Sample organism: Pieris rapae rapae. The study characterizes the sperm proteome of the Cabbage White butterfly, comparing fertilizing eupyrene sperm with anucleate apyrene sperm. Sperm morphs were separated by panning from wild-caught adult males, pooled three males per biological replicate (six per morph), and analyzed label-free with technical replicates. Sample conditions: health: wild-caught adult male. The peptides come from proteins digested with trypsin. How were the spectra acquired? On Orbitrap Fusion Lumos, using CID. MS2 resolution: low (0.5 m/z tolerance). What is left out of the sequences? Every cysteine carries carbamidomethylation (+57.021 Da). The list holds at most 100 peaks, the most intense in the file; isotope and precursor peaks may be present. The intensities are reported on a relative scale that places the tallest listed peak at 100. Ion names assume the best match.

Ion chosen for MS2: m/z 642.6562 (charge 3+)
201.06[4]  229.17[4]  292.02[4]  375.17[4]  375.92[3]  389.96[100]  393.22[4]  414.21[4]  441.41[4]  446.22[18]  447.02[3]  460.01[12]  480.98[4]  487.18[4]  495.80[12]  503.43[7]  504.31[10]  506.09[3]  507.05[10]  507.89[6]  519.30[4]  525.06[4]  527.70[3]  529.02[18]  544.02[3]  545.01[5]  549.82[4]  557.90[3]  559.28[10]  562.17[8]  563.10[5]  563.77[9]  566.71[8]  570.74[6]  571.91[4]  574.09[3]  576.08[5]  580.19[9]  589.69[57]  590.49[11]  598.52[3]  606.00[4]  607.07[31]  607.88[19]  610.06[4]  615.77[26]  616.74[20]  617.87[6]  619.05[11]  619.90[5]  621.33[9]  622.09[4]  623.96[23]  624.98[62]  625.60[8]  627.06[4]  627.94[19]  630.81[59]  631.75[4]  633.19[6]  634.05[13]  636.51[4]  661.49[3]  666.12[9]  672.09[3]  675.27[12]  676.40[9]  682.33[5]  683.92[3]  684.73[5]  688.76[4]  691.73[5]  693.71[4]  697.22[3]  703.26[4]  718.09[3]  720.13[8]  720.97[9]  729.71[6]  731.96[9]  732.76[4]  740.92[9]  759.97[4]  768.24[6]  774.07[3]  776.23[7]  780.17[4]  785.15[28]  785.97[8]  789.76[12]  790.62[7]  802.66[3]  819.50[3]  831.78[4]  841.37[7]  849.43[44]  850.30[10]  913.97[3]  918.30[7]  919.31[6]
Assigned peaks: 375.17 -> y3 +SLR, 446.22 -> y4 +A, 559.28 -> y5 +L, 507.05 -> y9^2, 627.94 -> y11^2 +IQ, 849.43 -> y15^2, 566.71 -> y15^3, 229.17 -> b2 +DL, 487.18 -> b4 +EE, 634.05 -> b11^2, 740.92 -> b13^2 +TL, 624.98 -> b11-H2O^2, 675.27 -> b12-H2O^2, 731.96 -> b13-H2O^2, 785.15 -> y14^2 or b7, 447.02 -> y4 13C
Best hit: DLEEANIQHESTLASLR - 99%
Mods: none
Elemental formula: C80H132N24O31
Error: -1.2 ppm
Bond coverage: 8 of 16
Measured neutral mass: 1924.947 Da
Residues whose order the peaks leave open: D1-L2, A5-N6, I7-Q8, H9-S11, S15-R17